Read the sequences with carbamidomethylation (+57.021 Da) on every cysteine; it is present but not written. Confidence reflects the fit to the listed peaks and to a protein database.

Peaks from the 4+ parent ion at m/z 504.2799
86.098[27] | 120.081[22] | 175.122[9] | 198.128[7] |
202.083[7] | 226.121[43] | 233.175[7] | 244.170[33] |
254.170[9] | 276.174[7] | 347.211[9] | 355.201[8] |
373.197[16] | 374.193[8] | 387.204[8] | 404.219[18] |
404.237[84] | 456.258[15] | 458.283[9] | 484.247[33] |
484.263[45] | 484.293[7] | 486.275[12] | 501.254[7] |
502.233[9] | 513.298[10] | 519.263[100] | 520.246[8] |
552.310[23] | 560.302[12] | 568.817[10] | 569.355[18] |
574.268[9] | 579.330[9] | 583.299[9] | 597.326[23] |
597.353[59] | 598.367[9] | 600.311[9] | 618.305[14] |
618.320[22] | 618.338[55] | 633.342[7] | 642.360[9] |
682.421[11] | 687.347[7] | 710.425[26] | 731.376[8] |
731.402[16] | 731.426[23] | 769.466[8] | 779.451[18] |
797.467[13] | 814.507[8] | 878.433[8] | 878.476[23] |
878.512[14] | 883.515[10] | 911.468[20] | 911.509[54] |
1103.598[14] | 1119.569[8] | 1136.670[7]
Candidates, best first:
1. RPTELLSNPQFIVDGATR - 99%
Elemental formula: C88H144N26O28
Precursor error: +13.0 ppm
Share of listed intensity explained: 50%
Cleavages seen: 13 of 17
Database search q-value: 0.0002
Protein: Calpain-1 catalytic subunit (CAPN1, P07384)
Residues: 87-104
Taxon: Homo sapiens
Assignments: 86.098 = immonium L/I, 120.081 = immonium F, 175.122 = y1, 276.174 = y2, 347.211 = y3, 387.204 = y4-17, 404.219 = y4, 456.258 = b8(2+), 484.247 = b4, 486.275 = PQFI internal, 501.254 = y5-18, 502.233 = y5-17, 519.263 = y5, 552.310 = y10(2+), 560.302 = b10-17(2+), 568.817 = b10(2+), 579.330 = b5-18, 597.326 = b5, 600.311 = y6-18, 618.320 = y6, 633.342 = b11-18(2+), 710.425 = b6, 731.402 = y7, 769.466 = a7, 779.451 = b7-18, 797.467 = b7, 878.476 = y8, 911.468 = b17-18(2+), 911.509 = b8, 1103.598 = y10, 1119.569 = b10-17

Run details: The sample under study is from Homo sapiens. Peptides were generated by digestion with trypsin. Spectra from TripleTOF 5600.